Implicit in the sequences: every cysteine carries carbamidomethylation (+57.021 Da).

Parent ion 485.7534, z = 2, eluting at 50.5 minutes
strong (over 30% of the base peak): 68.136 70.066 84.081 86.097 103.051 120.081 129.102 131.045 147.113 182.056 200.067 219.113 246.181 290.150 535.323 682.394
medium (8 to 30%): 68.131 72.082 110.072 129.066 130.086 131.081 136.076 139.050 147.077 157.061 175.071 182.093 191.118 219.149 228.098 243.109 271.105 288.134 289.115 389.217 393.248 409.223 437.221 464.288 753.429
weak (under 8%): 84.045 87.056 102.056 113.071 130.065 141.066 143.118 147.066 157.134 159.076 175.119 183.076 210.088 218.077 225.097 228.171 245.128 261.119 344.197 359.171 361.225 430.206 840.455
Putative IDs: {"[+43.0058]-SSAFAAFVK": "99%"}
Molecular formula: C45H67N11O13
Monoisotopic mass: 969.4920 Da
Precursor error: +0.3 ppm
Backbone bonds with an ion: 8 of 8
Protein match: Complement C3 (C3, P01024)
Protein positions: 1063-1071
Stretches of unproven order: none
Peak labels: 120.081 = Imm-F; 290.150 = internal AFA; 200.067 = b2-18; 535.323 = y5; 147.113 = y1; 129.102 = y1-18; 682.394 = y6; 103.051 = a1; 246.181 = y2; 131.045 = b1; 219.113 = internal AF; 84.081 = Imm-K-17; 464.288 = y4; 72.082 = Imm-V; 271.105 = b3-18; 130.086 = y1-17; 393.248 = y3; 131.081 = internal SA-28; 753.429 = y7; 191.118 = internal AF-28; 289.115 = b3; 389.217 = internal AAFV; 437.221 = internal FAAF; 159.076 = internal SA; 261.119 = a3; 218.077 = b2; 141.066 = internal SA-18; 840.455 = y8; 228.171 = y2-18

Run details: Source organism: Homo sapiens. Sample conditions: material: lung tissue; clinical group: adjacent non-tumor lung; method: label-free LC-MS/MS, Q Exactive, basic reversed-phase fractionation; fraction: bRPLC fraction 12. Fragmentation type: HCD.